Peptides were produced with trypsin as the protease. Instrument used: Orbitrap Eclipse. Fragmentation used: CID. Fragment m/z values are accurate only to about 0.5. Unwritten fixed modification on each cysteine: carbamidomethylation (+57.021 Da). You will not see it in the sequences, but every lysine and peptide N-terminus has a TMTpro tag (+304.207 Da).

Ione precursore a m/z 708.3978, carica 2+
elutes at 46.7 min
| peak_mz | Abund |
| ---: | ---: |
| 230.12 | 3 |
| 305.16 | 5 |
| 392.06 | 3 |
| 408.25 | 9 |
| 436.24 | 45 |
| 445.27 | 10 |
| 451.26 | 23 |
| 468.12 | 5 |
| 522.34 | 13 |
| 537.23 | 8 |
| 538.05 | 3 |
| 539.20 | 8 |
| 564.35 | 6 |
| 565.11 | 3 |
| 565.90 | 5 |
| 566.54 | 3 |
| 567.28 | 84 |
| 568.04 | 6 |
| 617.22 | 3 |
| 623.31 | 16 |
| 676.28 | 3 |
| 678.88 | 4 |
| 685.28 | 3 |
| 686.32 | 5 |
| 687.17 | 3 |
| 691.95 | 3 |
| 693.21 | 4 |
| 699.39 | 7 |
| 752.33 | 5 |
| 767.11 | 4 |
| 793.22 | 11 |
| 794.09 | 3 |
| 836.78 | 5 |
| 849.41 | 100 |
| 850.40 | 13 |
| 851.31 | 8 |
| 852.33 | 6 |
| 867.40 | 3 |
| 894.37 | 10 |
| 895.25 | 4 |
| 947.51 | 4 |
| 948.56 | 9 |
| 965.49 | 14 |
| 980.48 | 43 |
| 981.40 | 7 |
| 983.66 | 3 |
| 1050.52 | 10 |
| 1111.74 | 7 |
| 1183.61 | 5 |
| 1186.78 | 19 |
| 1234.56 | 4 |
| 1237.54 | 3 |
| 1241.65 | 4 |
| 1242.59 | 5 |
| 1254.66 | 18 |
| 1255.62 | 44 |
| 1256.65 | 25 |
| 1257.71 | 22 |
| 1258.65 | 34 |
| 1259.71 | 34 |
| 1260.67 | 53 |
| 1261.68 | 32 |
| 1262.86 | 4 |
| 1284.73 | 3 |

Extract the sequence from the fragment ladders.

At charge 2+, a precursor m/z of 708.3978 gives a neutral mass of 1414.781 Da.

y ladder from the C-terminus, baseline water + proton = 19.018:
y1 451.26: +432.24 = K(+304.21)
y2 522.34: +71.08 = A
y3 623.31: +100.97 = T
y4 752.33: +129.02 = E
y5 849.41: +97.08 = P
y6 980.48: +131.07 = M
Last y ion to whole peptide (MH+): 435.31 = M with the terminal +304.21

b ladder, starting at 1.007 for a proton, read from the N-terminus:
b1 436.24: +435.23 = M with the terminal +304.21
b2 567.28: +131.04 = M
b4 793.22: +225.94 = a gap that fits E + P, or L/I + L/I (order open)
b5 894.37: +101.15 = T
b6 965.49: +71.12 = A
The whole peptide (MH+ - H2O) lies 432.29 above the last b ion, matching K(+304.21)

Match = MMPETAK, mass (calc.) = 1414.781 Da.

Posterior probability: 99%
Identified fragments:
849.41	y(5)
567.28	b(2)
436.24	b(1)
980.48	y(6)
451.26	y(1)
623.31	y(3)
965.49	b(6)
522.34	y(2)
850.40	y(5) 13C
793.22	b(4)
894.37	b(5)
408.25	a(1)
539.20	a(2)
699.39	prec-H2O^2+
981.40	y(6) 13C
752.33	y(4)
947.51	b(6)-H2O
895.25	b(5) 13C
794.09	b(4) 13C